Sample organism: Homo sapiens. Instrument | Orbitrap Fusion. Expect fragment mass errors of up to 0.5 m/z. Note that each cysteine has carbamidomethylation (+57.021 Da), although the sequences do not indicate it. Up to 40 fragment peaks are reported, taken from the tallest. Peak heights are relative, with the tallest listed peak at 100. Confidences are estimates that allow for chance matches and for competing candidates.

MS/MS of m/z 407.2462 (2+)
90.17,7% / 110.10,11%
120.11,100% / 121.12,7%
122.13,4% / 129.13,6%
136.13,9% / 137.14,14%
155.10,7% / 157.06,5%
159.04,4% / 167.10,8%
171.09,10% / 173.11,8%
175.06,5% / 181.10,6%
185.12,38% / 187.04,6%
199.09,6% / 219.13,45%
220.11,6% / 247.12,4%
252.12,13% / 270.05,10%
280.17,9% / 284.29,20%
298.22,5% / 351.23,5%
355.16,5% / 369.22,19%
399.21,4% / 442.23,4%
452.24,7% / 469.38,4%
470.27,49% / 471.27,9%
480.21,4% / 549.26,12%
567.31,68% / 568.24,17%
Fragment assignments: 120.11 -> imm(F), 167.10 -> y1-H2O, 185.12 -> y1, 219.13 -> a2, 247.12 -> b2, 280.17 -> y2-H2O, 284.29 -> y5^2, 298.22 -> y2, 351.23 -> y3-H2O, 369.22 -> y3, 452.24 -> y4-H2O, 470.27 -> y4, 471.27 -> y4+i, 549.26 -> y5-H2O, 567.31 -> y5, 568.24 -> y5+i
Top hit: VFPTALR(+10.01) (prob. 99%)
Modified residues: a heavy SILAC label on R7
Formula: C32[13C]6H62N6[15N]4O9
Theoretical neutral mass: 812.4784 Da
Precursor error: -0.7 ppm
Share of listed intensity explained: 72%
Backbone bonds with an ion: 5 of 6
Protein match: Dynein axonemal assembly factor 4 (DNAAF4, Q8WXU2)
Residues: 246-252
Observed mass: 812.478 Da